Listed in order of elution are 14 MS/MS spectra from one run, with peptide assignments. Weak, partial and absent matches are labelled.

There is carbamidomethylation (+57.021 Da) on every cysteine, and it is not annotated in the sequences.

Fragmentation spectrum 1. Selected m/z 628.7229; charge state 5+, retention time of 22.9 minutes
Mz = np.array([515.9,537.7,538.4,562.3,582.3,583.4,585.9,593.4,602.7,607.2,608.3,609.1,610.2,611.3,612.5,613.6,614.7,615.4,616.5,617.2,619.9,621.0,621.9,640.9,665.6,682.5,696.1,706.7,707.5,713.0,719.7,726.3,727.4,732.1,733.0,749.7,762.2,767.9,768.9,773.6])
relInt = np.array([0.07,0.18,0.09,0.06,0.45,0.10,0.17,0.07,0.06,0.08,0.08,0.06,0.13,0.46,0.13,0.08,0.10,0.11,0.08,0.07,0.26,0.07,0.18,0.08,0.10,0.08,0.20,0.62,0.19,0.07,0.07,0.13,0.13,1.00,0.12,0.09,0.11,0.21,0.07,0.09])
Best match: [Gln->pyro-Glu]-QLQQQREEKEQHGLQLQSEINQLHSK [90%]
Mass error: -0.8 ppm
Cleavages seen: 2 of 25
Organism: Equus caballus
Observed mass: 3138.578 Da
Marked peaks:
y18^3+ 706.7
y6 726.3

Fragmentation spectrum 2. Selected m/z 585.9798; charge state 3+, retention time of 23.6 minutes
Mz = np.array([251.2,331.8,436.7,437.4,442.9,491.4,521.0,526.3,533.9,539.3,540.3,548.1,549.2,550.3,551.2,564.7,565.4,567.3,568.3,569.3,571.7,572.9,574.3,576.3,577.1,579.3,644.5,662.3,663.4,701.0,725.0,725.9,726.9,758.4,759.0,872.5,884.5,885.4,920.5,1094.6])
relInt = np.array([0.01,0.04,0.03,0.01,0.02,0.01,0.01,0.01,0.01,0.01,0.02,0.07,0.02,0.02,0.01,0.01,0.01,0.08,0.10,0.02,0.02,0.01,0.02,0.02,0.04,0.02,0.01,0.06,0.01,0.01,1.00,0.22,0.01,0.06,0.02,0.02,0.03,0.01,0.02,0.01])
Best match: unassigned
Observed mass: 1754.918 Da

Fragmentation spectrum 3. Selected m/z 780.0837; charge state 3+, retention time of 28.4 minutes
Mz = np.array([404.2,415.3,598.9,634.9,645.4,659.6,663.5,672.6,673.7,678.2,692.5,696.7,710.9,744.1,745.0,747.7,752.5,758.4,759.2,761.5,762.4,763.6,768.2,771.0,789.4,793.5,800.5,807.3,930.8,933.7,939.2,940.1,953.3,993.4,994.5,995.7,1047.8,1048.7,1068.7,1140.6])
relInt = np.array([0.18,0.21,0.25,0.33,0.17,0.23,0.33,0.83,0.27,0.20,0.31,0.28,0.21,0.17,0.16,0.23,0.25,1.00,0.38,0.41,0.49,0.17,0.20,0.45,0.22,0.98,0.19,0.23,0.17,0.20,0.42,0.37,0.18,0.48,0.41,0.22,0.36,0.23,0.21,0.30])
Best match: none found
Observed mass: 2337.229 Da

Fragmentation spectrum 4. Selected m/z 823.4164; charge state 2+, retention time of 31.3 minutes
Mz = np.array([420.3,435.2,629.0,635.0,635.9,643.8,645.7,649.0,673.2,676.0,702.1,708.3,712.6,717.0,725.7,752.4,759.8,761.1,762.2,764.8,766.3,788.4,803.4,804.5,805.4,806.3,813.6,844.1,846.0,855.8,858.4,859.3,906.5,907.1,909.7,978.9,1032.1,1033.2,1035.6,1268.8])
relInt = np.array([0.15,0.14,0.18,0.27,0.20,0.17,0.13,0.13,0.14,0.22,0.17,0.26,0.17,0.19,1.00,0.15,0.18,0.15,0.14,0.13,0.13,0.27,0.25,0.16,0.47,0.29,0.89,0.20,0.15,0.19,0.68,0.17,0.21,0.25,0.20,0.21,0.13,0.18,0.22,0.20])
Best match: unassigned
Observed mass: 1644.818 Da

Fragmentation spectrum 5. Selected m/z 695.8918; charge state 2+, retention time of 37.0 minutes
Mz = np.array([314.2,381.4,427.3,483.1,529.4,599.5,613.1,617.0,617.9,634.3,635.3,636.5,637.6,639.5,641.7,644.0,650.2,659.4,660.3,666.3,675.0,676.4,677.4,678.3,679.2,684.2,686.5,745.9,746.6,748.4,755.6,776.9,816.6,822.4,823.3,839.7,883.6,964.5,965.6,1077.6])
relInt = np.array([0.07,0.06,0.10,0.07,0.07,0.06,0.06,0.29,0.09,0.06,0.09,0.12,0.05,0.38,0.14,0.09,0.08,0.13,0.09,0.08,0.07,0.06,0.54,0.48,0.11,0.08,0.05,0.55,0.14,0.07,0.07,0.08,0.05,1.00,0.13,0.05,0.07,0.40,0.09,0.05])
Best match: TVIIPCFVTNVK [30%] or something unlisted [70%]
Observed mass: 1389.769 Da
Marked peaks:
b3 314.2
b4 427.3
y11-H2O^2+ 636.5
b6-H2O 666.3
b6 684.2
y8 964.5
y8 M+1 965.6
y9 1077.6

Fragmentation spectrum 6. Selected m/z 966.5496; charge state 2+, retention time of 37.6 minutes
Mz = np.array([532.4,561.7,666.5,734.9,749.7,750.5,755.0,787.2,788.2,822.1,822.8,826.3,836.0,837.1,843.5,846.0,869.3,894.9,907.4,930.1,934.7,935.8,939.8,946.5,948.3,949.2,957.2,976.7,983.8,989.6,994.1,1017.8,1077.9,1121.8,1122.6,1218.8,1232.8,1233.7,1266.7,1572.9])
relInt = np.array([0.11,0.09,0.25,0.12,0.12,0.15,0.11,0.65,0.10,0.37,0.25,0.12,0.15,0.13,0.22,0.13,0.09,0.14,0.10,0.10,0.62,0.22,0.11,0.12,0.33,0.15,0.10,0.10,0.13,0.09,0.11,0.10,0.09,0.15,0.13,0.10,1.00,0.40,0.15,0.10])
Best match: VFLPKEELYM[Oxidation]PPLVIK [90%]
Mass error: +0.2 ppm
Cleavages seen: 5 of 15
Organism: Equus caballus
Observed mass: 1931.085 Da
Marked peaks:
y6 666.5
y13^2+ 787.2
b7-NH3 826.3
b7 843.5
y8 976.7
y10 1218.8
b10 1266.7
y13 1572.9

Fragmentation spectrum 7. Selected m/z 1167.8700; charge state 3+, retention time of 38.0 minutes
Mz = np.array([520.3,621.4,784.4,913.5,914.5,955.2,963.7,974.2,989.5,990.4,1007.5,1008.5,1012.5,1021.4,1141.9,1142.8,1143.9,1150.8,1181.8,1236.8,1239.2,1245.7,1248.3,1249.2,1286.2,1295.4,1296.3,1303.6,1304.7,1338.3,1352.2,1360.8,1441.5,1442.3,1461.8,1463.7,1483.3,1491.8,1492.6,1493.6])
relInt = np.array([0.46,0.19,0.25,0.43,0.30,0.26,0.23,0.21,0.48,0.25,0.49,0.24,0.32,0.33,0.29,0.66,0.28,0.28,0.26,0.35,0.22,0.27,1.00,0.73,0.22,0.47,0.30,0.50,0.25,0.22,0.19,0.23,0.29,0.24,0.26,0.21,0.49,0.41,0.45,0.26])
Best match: AHIANPSGASTPCFITDNADGTYQVEYTPFEK [90%]
Mass error: +1.5 ppm
Cleavages seen: 10 of 31
Organism: Equus caballus
Observed mass: 3500.588 Da
Marked peaks:
y4 520.3
y5 621.4
y6 784.4
y7 913.5
y7 M+1 914.5
b19^2+ 963.7
y17^2+ or b11-H2O 989.5
b11 1007.5
b11 M+1 1008.5
y8 1012.5
b20^2+ 1021.4
b23^2+ 1181.8
b24-H2O^2+ 1236.8
y21-H2O^2+ 1239.2
b24^2+ 1245.7
y21^2+ 1248.3
b25-H2O^2+ 1286.2
b25^2+ 1295.4
y10 1303.6
y10 M+1 1304.7
b27^2+ 1441.5
y12 1461.8
b28^2+ 1491.8

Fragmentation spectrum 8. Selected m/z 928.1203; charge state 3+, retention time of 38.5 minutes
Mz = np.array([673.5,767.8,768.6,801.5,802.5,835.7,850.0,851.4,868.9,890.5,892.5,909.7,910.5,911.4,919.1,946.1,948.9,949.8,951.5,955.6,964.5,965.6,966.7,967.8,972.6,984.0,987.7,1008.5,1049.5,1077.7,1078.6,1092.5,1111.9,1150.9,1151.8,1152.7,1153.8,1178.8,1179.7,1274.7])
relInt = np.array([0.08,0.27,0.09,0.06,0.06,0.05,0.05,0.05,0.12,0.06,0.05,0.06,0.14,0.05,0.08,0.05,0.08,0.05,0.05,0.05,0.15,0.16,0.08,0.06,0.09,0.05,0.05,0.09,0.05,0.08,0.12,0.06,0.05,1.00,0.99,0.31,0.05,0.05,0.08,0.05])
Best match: not identified
Observed mass: 2781.339 Da

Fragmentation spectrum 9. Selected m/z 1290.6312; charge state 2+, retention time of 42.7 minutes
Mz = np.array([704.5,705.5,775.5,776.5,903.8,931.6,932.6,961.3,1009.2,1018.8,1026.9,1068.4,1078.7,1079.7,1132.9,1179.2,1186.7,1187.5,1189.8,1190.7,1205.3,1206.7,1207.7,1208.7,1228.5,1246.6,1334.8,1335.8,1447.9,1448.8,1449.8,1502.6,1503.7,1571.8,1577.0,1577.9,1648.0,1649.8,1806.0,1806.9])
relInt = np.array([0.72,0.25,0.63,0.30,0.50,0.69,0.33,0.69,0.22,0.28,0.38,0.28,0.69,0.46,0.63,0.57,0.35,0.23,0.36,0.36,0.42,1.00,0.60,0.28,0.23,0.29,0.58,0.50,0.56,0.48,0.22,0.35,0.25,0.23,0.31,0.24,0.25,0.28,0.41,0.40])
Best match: SNDEVDDSAAELKQFGVAPFTIAR [99%]
Mass error: -1.0 ppm
Cleavages seen: 14 of 23
Organism: Equus caballus
Observed mass: 2579.248 Da
Marked peaks:
y6 704.5
y6 M+1 705.5
y7 775.5
y7 M+1 776.5
y9 931.6
y9 M+1 932.6
y18^2+ 961.3
y19^2+ 1018.8
y20^2+ 1068.4
y10 1078.7
y10 M+1 1079.7
y21^2+ 1132.9
y11 1206.7
y11 M+1 1207.7
b12-H2O 1228.5
b12 1246.6
y12 1334.8
y12 M+1 1335.8
y13 1447.9
y13 M+1 1448.8
b14 1502.6
b14 M+1 1503.7
y14 1577.0
y14 M+1 1577.9
y15 1648.0
b15 1649.8
y17 1806.0
y17 M+1 1806.9

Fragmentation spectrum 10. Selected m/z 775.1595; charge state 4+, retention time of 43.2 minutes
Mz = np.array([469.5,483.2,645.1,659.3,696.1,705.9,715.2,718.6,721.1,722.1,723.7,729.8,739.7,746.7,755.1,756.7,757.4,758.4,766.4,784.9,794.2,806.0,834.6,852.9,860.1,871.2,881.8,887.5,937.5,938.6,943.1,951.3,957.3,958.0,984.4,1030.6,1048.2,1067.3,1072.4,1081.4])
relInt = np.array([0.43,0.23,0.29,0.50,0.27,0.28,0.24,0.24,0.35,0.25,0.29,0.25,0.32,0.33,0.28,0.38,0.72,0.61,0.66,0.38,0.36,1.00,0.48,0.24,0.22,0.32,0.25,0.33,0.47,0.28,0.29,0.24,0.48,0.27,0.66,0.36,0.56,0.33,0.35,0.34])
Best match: unassigned
Observed mass: 3096.609 Da

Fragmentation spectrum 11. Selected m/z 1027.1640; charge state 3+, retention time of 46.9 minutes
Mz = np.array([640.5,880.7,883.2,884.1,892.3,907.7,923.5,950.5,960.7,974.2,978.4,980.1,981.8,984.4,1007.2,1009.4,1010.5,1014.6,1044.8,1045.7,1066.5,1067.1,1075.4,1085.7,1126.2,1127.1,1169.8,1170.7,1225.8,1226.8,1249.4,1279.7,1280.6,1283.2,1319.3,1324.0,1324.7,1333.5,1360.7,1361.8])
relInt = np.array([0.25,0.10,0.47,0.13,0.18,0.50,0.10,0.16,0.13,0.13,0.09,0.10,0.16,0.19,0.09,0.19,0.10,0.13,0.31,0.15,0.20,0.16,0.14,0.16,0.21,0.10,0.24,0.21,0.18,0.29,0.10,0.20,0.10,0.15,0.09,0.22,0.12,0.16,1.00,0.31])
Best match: NNWTLLSYPGAGHLIYPPYSPLCCASK [90%]
Mass error: -1.0 ppm
Cleavages seen: 5 of 26
Organism: Equus caballus
Observed mass: 3078.470 Da
Marked peaks:
y11^2+ 640.5
y19^2+ 1044.8
y20^2+ 1126.2
y21^2+ 1169.8
y11 1279.7
y11 M+1 1280.6
y24^2+ 1333.5

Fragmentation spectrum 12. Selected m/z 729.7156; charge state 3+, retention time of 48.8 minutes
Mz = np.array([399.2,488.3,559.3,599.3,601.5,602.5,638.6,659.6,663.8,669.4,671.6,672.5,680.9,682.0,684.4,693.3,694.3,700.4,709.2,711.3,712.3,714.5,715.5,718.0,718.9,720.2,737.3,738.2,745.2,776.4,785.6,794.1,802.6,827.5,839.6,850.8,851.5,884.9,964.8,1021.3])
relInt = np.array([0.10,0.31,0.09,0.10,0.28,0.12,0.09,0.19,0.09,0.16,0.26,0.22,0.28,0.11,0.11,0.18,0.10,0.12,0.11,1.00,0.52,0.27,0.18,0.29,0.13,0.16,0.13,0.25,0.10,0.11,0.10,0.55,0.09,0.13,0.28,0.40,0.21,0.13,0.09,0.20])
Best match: QQAFEEELAANEILLNNLK [90%]
Mass error: +1.4 ppm
Cleavages seen: 7 of 18
Organism: Equus caballus
Observed mass: 2186.125 Da
Marked peaks:
y4 488.3
b10^2+ 559.3
y5 601.5
y5 M+1 602.5
y12^2+ 663.8
b12^2+ 680.9
y6 714.5
b14^2+ 794.1
y7 827.5
b15^2+ 850.8
b17^2+ 964.8
b18^2+ or y18-H2O^2+ 1021.3

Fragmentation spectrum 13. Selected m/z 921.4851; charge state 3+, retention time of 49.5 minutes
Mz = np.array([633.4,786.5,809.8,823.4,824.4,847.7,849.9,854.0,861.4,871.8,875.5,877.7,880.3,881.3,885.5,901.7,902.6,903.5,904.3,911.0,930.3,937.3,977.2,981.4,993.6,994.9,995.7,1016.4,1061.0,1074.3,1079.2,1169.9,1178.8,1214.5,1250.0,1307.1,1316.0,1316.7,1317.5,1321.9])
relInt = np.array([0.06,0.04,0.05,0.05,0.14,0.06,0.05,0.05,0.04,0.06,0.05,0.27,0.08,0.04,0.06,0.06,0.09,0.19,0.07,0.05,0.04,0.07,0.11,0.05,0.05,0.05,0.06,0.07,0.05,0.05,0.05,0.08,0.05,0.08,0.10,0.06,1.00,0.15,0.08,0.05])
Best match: no reliable match
Observed mass: 2761.433 Da

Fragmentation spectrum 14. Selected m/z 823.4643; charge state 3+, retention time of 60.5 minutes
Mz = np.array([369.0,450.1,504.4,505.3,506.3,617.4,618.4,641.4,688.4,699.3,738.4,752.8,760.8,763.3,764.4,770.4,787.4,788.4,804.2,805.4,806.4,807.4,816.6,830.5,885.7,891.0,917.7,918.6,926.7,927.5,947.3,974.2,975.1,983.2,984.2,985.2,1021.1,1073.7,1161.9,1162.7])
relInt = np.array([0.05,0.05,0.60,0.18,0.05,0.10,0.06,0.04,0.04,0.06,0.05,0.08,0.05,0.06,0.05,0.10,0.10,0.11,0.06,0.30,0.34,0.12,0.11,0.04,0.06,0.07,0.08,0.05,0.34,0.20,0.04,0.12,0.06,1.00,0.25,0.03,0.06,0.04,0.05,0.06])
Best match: VNTLSALANVDLALEQGAALPLFK [90%]
Mass error: +1.0 ppm
Cleavages seen: 9 of 23
Organism: Equus caballus
Observed mass: 2467.371 Da
Marked peaks:
y4 504.4
y4 M+1 505.3
y5 617.4
y6 688.4
b7 699.3
b8 770.4
y8 816.6
y17^2+ 885.7
b18^2+ 891.0
b19-H2O^2+ 917.7
b19^2+ 926.7
b20-H2O^2+ 974.2
b20^2+ 983.2
y20^2+ 1021.1
y10 1073.7
b23^2+ 1161.9

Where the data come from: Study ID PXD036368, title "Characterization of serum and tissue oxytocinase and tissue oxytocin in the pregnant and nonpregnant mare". organism=Equus caballus. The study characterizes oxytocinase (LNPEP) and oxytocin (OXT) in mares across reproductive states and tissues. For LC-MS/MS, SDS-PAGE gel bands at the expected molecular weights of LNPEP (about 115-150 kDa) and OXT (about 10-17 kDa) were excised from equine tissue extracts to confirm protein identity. Peptides were generated by digestion with trypsin. Instrument: Orbitrap Fusion. MS2 resolution: low (0.5 m/z tolerance).